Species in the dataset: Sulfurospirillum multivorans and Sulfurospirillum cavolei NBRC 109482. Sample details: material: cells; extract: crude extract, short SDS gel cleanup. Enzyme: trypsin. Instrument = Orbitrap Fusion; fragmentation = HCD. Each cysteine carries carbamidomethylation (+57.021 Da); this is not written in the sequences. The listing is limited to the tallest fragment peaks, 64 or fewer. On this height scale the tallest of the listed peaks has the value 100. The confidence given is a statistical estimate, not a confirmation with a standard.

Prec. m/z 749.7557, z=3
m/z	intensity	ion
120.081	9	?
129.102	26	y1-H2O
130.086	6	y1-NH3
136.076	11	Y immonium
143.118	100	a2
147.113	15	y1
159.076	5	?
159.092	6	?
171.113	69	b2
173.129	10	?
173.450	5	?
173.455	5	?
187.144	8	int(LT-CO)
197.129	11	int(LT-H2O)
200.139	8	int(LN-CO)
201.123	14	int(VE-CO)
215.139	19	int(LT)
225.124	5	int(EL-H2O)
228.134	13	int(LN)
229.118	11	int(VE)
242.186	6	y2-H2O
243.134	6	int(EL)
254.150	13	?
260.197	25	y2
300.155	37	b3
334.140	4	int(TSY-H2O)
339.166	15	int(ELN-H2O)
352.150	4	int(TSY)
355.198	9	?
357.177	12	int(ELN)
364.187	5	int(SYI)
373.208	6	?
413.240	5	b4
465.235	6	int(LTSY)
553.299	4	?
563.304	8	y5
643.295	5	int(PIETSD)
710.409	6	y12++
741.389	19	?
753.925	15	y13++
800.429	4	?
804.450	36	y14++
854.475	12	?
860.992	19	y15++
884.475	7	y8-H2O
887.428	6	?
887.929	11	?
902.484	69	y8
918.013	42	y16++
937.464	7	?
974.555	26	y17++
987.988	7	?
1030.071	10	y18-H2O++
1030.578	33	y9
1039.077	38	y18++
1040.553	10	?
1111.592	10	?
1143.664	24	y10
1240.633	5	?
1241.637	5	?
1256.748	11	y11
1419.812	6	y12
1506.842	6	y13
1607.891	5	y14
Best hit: AVELNLTSYILKPIETSDLK
Certainty: very strong, 99%
Other candidates: n/a
Mods: none | Elemental formula: C102H171N23O33 | Monoisotopic mass: 2246.2410 Da | Error: +1.9 ppm | Intensity explained: 83% | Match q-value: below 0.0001 | From protein: Two-component response regulator (SMUL_1539, A0AA86AM61) | Location: 94-113 | Organism: Sulfurospirillum multivorans